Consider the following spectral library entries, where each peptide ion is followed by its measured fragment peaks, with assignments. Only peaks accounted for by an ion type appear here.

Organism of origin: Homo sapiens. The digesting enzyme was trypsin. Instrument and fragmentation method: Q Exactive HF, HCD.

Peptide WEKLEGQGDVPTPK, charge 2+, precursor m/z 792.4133
129.102 99 y1-H2O
147.113 35 y1
159.092 16 W immonium
226.155 19 y2-H2O
244.166 100 y2
288.134 14 a2
316.129 39 b2
424.256 38 y4-H2O
427.198 18 b3-NH3
442.266 48 y4
541.336 38 y5
557.309 36 b4
634.846 38 y12++
686.350 17 b5
713.383 20 y7
871.432 14 b7
898.463 45 y9
1027.506 44 y10
1043.474 15 b9
1140.588 39 y11
1268.686 15 y12
Conf.: probable, 90%

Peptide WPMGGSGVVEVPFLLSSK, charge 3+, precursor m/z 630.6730
120.081 40 F immonium
129.102 18 y1-H2O
130.086 17 y1-NH3
147.113 20 y1
321.177 15 y3
358.212 27 int PFL
396.236 27 y7++
434.260 13 y4
547.346 17 y5
673.275 7 b7
694.414 14 y6
744.350 11 a8
772.344 35 b8
791.465 100 y7
871.414 17 b9
890.525 8 y8
1000.452 25 b10
1019.576 10 y9
Conf.: probable, 90%

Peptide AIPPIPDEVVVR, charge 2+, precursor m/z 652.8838
157.134 5 a2
158.092 1 y1-NH3
167.117 1 b2-H2O
175.119 6 y1
183.149 8 int IP-CO
185.129 3 b2
195.113 2 int PP
211.144 5 int IP
308.197 9 int IPP
407.227 6 y7++
472.324 1 y4
512.296 2 y9++
520.277 1 int PPIPD
560.822 100 y10++
601.366 4 y5
813.446 31 y7
926.530 4 y8
1023.583 12 y9
1120.636 5 y10
Conf.: confident, 99%